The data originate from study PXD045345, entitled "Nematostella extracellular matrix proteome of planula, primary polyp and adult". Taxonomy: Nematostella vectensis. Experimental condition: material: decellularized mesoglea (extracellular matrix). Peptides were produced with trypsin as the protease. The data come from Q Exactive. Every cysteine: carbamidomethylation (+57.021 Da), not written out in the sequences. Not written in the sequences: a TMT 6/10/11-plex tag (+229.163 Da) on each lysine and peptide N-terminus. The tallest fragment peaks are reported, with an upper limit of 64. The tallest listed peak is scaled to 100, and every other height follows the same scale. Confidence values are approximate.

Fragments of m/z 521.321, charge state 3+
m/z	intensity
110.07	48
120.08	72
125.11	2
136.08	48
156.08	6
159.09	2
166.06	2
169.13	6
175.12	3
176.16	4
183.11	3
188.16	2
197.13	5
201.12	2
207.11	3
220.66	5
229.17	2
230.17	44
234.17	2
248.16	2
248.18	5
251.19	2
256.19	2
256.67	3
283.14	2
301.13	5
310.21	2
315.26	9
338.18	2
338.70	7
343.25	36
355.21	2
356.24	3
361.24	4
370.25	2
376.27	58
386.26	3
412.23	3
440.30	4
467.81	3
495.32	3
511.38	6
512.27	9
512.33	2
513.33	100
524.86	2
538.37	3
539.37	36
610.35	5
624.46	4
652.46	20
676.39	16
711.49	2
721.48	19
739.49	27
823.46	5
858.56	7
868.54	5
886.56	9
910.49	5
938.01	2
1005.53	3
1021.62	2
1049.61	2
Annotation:
m/z 376.27: y(1) +K
m/z 513.33: y(2) +H
m/z 676.39: y(3) +Y
m/z 338.70: y(3) 2+
m/z 823.46: y(4) +F
m/z 412.23: y(4) 2+
m/z 910.49: y(5) +S
m/z 610.35: y(8) 2+ +PVL
m/z 343.25: b(1) +L
m/z 440.30: b(2) +P
m/z 539.37: b(3) +V
m/z 652.46: b(4) +L
m/z 739.49: b(5) +S
m/z 886.56: b(6) +F
m/z 1049.61: b(7) +Y
m/z 495.32: y(2)-H2O
m/z 721.48: b(5)-H2O
m/z 868.54: b(6)-H2O
m/z 315.26: a(1)
m/z 511.38: a(3)
m/z 624.46: a(4)
m/z 711.49: a(5)
m/z 858.56: a(6)
m/z 1021.62: a(7)
m/z 169.13: int. PV-CO
m/z 183.11: int. LS-H2O
m/z 197.13: int. PV
m/z 201.12: int. LS
m/z 301.13: int. YH
m/z 310.21: int. PVL
m/z 110.07: H immonium
m/z 120.08: F immonium
m/z 136.08: Y immonium
m/z 230.17: cleaved tag
Putative IDs:
1. LPVLSFYHK - 99%
Theoretical neutral mass: 1560.9434 Da
Protein: phosphatidylinositol-3,5-bisphosphate 3-phosphatase (NEMVEDRAFT_v1g235730, A7SNP0)
Precursor neutral mass: 1560.941 Da